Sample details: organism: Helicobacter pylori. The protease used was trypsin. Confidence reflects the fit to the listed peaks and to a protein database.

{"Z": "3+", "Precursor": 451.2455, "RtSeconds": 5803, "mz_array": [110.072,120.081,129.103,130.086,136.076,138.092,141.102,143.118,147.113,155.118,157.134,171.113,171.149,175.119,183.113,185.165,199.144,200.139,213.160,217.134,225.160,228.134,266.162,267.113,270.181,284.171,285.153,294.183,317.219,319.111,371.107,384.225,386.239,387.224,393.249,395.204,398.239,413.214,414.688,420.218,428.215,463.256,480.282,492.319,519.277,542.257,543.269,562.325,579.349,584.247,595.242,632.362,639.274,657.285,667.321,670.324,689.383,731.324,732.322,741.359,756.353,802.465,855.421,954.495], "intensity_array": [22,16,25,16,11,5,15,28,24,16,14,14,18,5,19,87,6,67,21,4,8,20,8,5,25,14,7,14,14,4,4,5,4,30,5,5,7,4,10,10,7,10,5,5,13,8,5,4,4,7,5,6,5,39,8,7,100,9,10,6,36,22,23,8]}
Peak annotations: 110.07 -> Imm-H, 129.10 -> y1-H2O, 130.09 -> y1-NH3, 147.11 -> y1, 200.14 -> a2, 228.13 -> b2, 266.16 -> y2-H2O, 284.17 -> y2, 285.15 -> b3, 395.20 -> y3-H2O, 398.24 -> b4, 413.21 -> y3, 428.22 -> y7^2, 480.28 -> b5-NH3, 542.26 -> y4, 579.35 -> b6-NH3, 639.27 -> y5-H2O, 657.29 -> y5, 756.35 -> y6, 855.42 -> y7, 954.50 -> y8
Proposed peptide: NLGLVVVDEEHK (prob. 99%)
Modified residues: none | Mass error: +0.3 ppm | Matched intensity: 36% | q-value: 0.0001 | Source protein: Transcription-repair-coupling factor (mfd, O26066) | Organism: Helicobacter pylori | Neutral mass: 1350.715 Da
Likely interfering peptide: VLGLSDGIK [z=2] - 213.16 -> b2, 270.18 -> b3, 317.22 -> y3, 519.28 -> y5, 632.36 -> y6, 689.38 -> y7, 802.47 -> y8